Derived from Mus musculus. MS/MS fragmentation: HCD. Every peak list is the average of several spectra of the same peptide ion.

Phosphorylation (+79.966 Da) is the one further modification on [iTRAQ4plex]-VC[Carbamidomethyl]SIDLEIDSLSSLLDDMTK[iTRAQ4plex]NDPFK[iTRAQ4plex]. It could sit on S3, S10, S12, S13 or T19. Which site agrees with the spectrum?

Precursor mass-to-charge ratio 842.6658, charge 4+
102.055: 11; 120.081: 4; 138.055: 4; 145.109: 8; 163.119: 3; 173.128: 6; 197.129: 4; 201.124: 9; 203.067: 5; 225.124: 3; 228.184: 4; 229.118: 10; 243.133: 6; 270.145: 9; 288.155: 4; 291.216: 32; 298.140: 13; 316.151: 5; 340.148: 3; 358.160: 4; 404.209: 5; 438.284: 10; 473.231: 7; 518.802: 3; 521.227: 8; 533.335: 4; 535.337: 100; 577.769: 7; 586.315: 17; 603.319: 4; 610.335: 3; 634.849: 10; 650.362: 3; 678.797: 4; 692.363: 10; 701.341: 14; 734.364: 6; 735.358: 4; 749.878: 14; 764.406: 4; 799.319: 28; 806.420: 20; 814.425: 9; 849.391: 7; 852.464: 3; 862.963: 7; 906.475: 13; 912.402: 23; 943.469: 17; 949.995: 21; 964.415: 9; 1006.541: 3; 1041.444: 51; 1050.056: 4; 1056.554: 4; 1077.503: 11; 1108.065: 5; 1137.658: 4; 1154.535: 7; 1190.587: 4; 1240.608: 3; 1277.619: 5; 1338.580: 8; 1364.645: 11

Checked against b5 at 799.319, b6 at 912.402 and b7 at 1041.444: S3 fits, no fit for S10. The evidence from b5 at 799.319, b6 at 912.402 and b7 at 1041.444 fits S3 and not S12. b5 at 799.319, b6 at 912.402 and b7 at 1041.444 will fit S3 but will not fit S13. So it is S3: [iTRAQ4plex]-VC[Carbamidomethyl]S[Phospho]IDLEIDSLSSLLDDMTK[iTRAQ4plex]NDPFK[iTRAQ4plex].

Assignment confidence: almost certain
Interpreted peaks: {"y3": 535.337, "b7": 1041.444, "y1": 291.216, "b5": 799.319, "b6": 912.402, "y14++": 949.995, "y11++": 806.420, "b4-H3PO4": 586.315, "b7-H3PO4": 943.469, "y10++": 749.878, "b5-H3PO4": 701.341, "int(IDS-H2O)": 298.140, "y13++": 906.475, "imm. E": 102.055, "y9++": 692.363, "int(ID)": 229.118, "y8++": 634.849, "y2": 438.284, "b6-H3PO4": 814.425, "int(SL)": 201.124, "int(SLS-H2O)": 270.145, "b10-H2O": 1338.580, "tag ion": 145.109, "y12++": 862.963, "b8": 1154.535, "b3-H3PO4": 473.231, "int(SL-CO)": 173.128, "int(LE)": 243.133, "int(DS)": 203.067, "int(IDS)": 316.151, "b2": 404.209, "imm. F": 120.081, "int(DLE)": 358.160, "y5": 764.406, "int(SLS)": 288.155, "int(TK[iTRAQ4plex]ND)": 603.319, "y7": 1137.658, "b8-H3PO4": 1056.554, "y16++": 1050.056, "int(DLE-H2O)": 340.148, "y15++": 1006.541, "int(LE-H2O)": 225.124, "y4": 650.362, "y6++": 518.802}